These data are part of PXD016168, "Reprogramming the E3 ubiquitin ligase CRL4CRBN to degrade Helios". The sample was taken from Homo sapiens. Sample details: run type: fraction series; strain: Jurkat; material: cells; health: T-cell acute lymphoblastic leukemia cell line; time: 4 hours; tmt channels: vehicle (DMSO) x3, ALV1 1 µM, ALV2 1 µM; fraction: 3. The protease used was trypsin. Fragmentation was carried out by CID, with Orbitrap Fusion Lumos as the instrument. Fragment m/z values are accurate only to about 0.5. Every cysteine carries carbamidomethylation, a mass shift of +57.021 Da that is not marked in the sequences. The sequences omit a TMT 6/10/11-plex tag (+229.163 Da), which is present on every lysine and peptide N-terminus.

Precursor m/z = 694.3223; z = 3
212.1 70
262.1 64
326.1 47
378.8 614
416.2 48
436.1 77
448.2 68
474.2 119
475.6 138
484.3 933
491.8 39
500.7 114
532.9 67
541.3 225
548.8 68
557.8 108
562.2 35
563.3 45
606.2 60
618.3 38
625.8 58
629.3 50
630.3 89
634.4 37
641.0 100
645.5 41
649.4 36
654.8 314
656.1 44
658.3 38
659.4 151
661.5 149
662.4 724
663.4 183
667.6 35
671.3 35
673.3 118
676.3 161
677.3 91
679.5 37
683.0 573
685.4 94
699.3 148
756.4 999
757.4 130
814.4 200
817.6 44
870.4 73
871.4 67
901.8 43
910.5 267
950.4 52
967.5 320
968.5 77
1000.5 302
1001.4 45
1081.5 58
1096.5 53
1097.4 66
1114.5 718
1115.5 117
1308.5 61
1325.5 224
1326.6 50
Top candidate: DEPQDGENPNPPNWSR
Match confidence: 99%
Mods: only the fixed ones | Formula: C85[13C]4H130N25[15N]O32 | Share of listed intensity explained: 73% | Species: Homo sapiens | Neutral mass: 2079.945 Da | Order not fixed by the main ion series: D1-E2, P3-Q4, G6-E7, S15-R16
Fragment matches: y2 = 262.1, y6++ = 378.8, y3 = 448.2, b2 = 474.2, y8++ = 484.3, b7++ = 500.7, y9++ = 541.3, b8-H2O++ = 548.8, b8++ = 557.8, y4 = 562.2, y11++ = 634.4, b10-H2O++ = 654.8, y5 = 659.4, a4 = 671.3, y12-H2O++ = 683.0, b4 = 699.3, y6 = 756.4, y6 13C = 757.4, b5 = 814.4, b13++ = 817.6, y7 = 870.4, b14++ = 910.5, y8-NH3 = 950.4, y8 = 967.5, y8 13C = 968.5, b7 = 1000.5, b7 13C = 1001.4, y9 = 1081.5, b8-H2O = 1096.5, b8-NH3 = 1097.4, b8 = 1114.5, b8 13C = 1115.5, b10-NH3 = 1308.5, b10 = 1325.5, b10 13C = 1326.6